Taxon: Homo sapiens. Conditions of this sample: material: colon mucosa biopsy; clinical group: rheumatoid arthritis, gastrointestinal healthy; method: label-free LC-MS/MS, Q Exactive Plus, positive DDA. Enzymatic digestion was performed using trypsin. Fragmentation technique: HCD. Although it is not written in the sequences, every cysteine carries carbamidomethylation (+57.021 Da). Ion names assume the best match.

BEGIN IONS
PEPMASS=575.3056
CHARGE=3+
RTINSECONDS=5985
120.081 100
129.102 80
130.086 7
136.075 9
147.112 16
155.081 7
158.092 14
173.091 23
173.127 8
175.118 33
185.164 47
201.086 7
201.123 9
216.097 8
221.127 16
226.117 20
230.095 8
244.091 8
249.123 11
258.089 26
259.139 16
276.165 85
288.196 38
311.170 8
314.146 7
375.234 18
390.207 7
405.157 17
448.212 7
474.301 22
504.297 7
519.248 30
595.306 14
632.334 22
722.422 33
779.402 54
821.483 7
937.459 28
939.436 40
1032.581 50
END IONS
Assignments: 175.118 -> y1 +R; 276.165 -> y2 +T; 375.234 -> y3 +V; 474.301 -> y4 +V; 722.422 -> y6 +FT; 821.483 -> y7 +V; 1032.581 -> y9 +PN; 201.086 -> b2 +EA; 158.092 -> y1-NH3; 259.139 -> y2-NH3; 173.091 -> a2; 173.127 -> int TV-CO; 201.123 -> int TV; 221.127 -> int FT-CO; 249.123 -> int FT; 311.170 -> int PNV; 120.081 -> imm(F)
ID: EAFTN(deam)KPNVFTVVTR [80%] or EAFTNKPNVFTVVTR as its M+1 isotope [15%]
Protein match: Filamin-B (FLNB, O75369)
Protein's organism: Homo sapiens
Precursor neutral mass: 1722.895 Da